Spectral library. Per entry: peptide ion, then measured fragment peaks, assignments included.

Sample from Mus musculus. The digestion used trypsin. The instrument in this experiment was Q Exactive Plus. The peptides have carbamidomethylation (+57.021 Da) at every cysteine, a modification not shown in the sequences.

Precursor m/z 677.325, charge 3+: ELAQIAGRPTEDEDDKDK
147.113 109 y1
175.119 166
183.077 80
197.128 235
200.102 383 int. AQ
202.082 94
214.155 73 int. QI-CO
215.138 772 a2
225.124 127 b2-H2O
226.119 91
230.078 89
242.150 45 int. QI
243.132 244 b2
244.131 127 y2-H2O
262.138 250 y2
268.165 149
296.160 191 b3-H2O
305.160 44
313.187 215 int. LAQ
333.123 47
372.226 41 y3-H2O
390.234 215 y3
424.220 135 b4-H2O
442.232 101 b4
505.260 196 y4
510.760 43
567.269 67
596.261 41 y10(2+)
600.344 304
665.291 120 y11-H2O(2+)
674.295 73 y11(2+)
702.814 317 y12(2+)
716.375 44
721.832 109
729.334 104 y13-H2O(2+)
729.841 109 y13-H2O(2+) iso1
738.332 999 y13(2+)
749.339 76 y6
777.848 41
785.873 137 y14-H2O(2+)
786.370 144 y14-NH3(2+)
794.873 701 y14(2+)
821.366 63
840.426 39
850.390 289 y15-NH3(2+)
852.422 40
858.898 188 y15(2+)
864.355 64 y7
876.913 90
879.439 74
885.427 45 y16-H2O(2+)
894.422 440 y16(2+)
971.407 72
994.474 43
1020.510 259
1086.431 166
1087.453 45
1191.509 92 y10
1199.533 86
1214.531 46
1283.615 58
1327.622 42
1328.589 42
1398.631 77
Probability: 0.99

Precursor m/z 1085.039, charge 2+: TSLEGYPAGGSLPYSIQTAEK
169.096 44 int. PA
171.077 28 b2-H2O
175.118 31
189.086 41 b2
196.917 26
201.122 31 int. SL
209.128 26
219.486 31
243.134 54 int. LE
264.238 25
265.118 32
265.643 28
283.139 42 int. PAGG
284.159 65 b3-H2O
300.155 29 int. LEG
307.130 31
322.138 36
355.094 30
370.173 34 int. PAGGS
402.200 28
413.201 30 b4-H2O
420.213 38
433.175 48
448.239 38 y4
465.247 126
470.224 36 b5-H2O
483.251 35 int. PAGGSL
484.185 56
538.219 32
549.254 69
559.270 29 y5-NH3
576.297 123 y5
586.326 33
615.278 52
623.303 63
633.281 134 b6-H2O
689.384 35 y6
743.359 29
755.340 40
759.890 113 y15(2+)
776.415 59 y7
848.410 39
890.436 37
943.499 39
1036.525 655 y9
1044.523 51
1053.021 152
1252.076 35
1293.673 54 y12
1350.693 150 y13
1351.679 121
1421.715 65 y14
1500.795 42
1518.774 999 y15
2199.728 38
Probability: 0.99

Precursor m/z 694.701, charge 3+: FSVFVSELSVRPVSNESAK
147.112 281 y1
154.049 80
157.133 125
159.114 61 int. SV-CO
162.091 81
173.128 60
175.119 300
185.128 411
187.108 90 int. SV
197.128 67 int. PV
207.112 309 a2
215.139 68
217.080 72 int. SE
217.098 115 b2-H2O
219.149 299 int. VF-CO
225.122 64
235.072 68
235.107 321 b2
242.149 113
247.143 229 int. VF
258.108 65
305.182 229 y3
314.171 317
316.165 433 b3-H2O
334.175 207 b3
356.122 58
364.118 88
375.199 109
435.153 66
446.235 340
453.254 75
459.156 63
517.273 541
558.870 60
587.308 62 y11(2+)
630.357 438
631.350 75
643.851 195 y12(2+)
647.239 66
708.376 95 y13(2+)
711.229 277
742.895 83 y14-H2O(2+)
751.892 994 y14(2+)
759.404 376 b14-NH3(2+)
767.393 76
797.522 77
801.429 805 y15(2+)
824.315 101
832.419 61
866.460 77 y16-NH3(2+)
871.425 65
874.959 999 y16(2+)
882.224 60
888.441 634
924.491 106 y17(2+)
952.374 74
968.021 246 y18(2+)
999.470 94
1016.497 326
1129.584 265
1257.621 77
1332.385 62
1502.791 208 y14
1602.850 64
Probability: 0.99